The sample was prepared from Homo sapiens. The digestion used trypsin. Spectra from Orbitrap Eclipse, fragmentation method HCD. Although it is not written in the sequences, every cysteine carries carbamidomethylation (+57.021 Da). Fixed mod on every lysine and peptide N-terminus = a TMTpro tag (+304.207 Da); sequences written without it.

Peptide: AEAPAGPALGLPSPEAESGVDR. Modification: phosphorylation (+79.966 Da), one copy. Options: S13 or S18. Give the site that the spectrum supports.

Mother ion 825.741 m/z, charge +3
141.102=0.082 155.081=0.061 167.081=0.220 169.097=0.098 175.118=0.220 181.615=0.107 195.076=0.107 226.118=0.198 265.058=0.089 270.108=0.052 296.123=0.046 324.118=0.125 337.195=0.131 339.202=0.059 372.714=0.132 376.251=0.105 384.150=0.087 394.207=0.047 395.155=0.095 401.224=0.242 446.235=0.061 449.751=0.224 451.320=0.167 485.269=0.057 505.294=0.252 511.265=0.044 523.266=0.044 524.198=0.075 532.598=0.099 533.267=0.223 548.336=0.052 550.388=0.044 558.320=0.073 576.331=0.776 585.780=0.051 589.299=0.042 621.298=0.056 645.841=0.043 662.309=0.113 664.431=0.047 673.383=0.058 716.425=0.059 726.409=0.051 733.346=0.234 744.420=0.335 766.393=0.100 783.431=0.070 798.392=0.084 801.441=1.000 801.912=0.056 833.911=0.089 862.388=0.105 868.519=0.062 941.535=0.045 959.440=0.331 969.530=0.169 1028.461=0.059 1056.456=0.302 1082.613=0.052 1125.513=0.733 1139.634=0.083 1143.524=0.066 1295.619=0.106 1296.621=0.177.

The position is S13, as in AEAPAGPALGLPS(ph)PEAESGVDR. The modification must be on S13, not on S18, to fit y(5) at 533.267, y(7) at 733.346 and y(9) at 959.440.

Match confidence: very high
Ions assigned: 175.118: y(1), 446.235: y(4), 533.267: y(5), 662.309: y(6), 733.346: y(7), 862.388: y(8), 959.440: y(9), 376.251: b(1), 505.294: b(2), 576.331: b(3), 673.383: b(4), 744.420: b(5), 801.441: b(6), 969.530: b(8), 1082.613: b(9), 1139.634: b(10), 1028.461: y(10)-98, 1125.513: y(11)-98, 1295.619: y(13)-98, 558.320: b(3)-18, 726.409: b(5)-18, 783.431: b(6)-18, 548.336: a(3), 716.425: a(5), 941.535: a(8), 141.102: internal AP-28, 155.081: internal GP, 169.097: internal AP, 226.118: internal PAG, 265.058: internal PS(ph), 339.202: internal GPAL, 394.207: internal PAGPA